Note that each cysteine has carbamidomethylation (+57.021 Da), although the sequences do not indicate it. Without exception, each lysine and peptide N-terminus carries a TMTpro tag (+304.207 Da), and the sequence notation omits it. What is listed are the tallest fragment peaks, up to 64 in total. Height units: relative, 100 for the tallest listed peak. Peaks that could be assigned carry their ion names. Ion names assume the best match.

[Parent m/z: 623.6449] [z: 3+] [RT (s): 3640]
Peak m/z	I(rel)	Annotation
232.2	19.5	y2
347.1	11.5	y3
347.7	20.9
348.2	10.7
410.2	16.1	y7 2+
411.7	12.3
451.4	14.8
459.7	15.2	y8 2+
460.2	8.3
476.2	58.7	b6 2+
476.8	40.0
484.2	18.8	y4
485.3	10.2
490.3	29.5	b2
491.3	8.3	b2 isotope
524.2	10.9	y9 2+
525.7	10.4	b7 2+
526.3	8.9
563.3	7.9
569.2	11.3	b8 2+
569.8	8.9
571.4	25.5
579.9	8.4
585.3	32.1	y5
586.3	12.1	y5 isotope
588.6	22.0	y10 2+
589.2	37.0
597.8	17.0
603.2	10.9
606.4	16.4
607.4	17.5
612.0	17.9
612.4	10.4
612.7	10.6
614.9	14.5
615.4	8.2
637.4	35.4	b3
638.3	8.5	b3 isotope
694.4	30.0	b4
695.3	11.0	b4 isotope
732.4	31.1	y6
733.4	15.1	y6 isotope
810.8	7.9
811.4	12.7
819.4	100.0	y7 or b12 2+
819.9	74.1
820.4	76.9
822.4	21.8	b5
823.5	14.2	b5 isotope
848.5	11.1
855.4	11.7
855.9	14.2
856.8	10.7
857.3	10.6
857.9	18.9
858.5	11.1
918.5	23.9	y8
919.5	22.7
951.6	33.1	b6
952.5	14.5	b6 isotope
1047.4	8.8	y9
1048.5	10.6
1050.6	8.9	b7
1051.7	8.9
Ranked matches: {"ANFGQEVSFTHDGR": 0.99}
Modified residues: only the fixed ones
Monoisotopic mass: 1867.9138 Da
Mass error: -0.5 ppm
Bonds covered: 11 of 13
Source protein: Ferric nitrobindin-like protein (KY5_3785c, A0A291QBG2)
Protein positions: 36-49
Observed mass: 1867.913 Da
Order not fixed by the main ion series: A1-N2, G13-R14

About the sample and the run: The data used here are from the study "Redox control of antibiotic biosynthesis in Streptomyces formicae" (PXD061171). The specimen is from Streptomyces formicae. Sample details: material: whole-cell biomass; medium: SFM agar; time: 5 days growth. enzyme=trypsin. Fragmentation: CID; instrument: Orbitrap Eclipse. Fragment tolerance: 0.5 m/z.